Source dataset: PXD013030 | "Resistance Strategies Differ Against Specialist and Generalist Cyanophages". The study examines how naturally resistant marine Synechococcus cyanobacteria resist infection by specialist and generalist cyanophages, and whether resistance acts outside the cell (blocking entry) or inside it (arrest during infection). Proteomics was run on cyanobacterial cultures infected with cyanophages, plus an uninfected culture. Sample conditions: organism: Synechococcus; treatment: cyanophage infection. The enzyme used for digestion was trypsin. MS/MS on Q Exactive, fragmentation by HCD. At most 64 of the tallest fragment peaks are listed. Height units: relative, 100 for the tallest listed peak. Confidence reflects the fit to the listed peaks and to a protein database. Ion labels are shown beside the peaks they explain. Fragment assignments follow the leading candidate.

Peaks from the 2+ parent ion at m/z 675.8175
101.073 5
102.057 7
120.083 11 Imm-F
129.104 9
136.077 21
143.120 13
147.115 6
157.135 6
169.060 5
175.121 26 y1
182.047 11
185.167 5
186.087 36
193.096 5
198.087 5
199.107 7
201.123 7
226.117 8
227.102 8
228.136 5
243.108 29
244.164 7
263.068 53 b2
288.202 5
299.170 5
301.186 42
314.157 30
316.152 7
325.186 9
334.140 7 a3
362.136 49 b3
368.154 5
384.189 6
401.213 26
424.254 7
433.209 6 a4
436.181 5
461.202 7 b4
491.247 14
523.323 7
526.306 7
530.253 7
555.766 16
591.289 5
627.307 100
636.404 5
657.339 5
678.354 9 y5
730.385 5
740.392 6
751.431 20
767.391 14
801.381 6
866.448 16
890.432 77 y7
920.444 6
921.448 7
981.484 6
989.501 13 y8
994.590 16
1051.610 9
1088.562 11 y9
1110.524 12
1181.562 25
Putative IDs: {"DM[Oxidation]VVPDQFIDR": "very high, 98%"}
Chemical formula: C58H91N15O20S
Monoisotopic mass: 1349.6286 Da
Intensity explained: 29%
Bond coverage: 5 of 10
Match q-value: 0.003
Order not fixed by the main ion series: D1-M2, P5-D6, Q7-D10